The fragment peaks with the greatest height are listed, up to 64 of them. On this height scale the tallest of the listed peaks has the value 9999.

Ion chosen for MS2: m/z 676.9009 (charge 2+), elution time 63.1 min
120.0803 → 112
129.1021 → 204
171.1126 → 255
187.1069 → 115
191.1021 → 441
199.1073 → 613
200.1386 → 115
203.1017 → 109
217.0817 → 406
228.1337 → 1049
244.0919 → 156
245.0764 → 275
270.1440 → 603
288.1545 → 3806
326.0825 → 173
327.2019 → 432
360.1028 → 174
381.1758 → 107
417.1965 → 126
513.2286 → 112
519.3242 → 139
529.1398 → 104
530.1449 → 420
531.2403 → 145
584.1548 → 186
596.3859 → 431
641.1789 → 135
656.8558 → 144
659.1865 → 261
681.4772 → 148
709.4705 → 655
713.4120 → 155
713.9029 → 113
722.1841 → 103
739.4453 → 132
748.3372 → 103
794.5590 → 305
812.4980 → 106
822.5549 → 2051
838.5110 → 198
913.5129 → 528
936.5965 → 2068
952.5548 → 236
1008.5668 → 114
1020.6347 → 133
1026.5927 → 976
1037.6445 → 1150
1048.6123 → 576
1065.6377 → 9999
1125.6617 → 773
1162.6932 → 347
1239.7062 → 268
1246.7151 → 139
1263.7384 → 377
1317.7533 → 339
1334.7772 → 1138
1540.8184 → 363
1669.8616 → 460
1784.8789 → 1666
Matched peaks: 171.1126 int PT-CO | 191.1021 y(2)+ | 199.1073 int PT | 200.1386 a(2)+ | 228.1337 b(2)+ | 244.0919 int NE | 270.1440 y(3)-H2O+ | 288.1545 y(3)+ | 327.2019 b(3)+ | 417.1965 y(4)+ | 513.2286 y(5)-H2O+ | 531.2403 y(5)+ | 596.3859 b(5)+ | 681.4772 a(6)+ | 709.4705 b(6)+ | 794.5590 a(7)+ | 822.5549 b(7)+ | 913.5129 y(8)+ | 936.5965 b(8)+ | 1026.5927 y(9)+ | 1037.6445 a(9)+ | 1048.6123 b(9)-NH3+ | 1065.6377 b(9)+ | 1125.6617 y(10)+ | 1162.6932 b(10)+ | 1239.7062 y(11)+ | 1246.7151 b(11)-NH3+ | 1263.7384 b(11)+
Proposed sequence: LNVLRIINEPTA
Probability: 0.99
Runners-up: none found
Mass error: +3.6 ppm
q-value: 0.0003
Precursor neutral mass: 1351.787 Da

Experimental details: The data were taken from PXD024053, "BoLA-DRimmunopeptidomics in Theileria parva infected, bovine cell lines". The biological source of the sample is Bos taurus. No digest: the peptides were measured without adding a protease.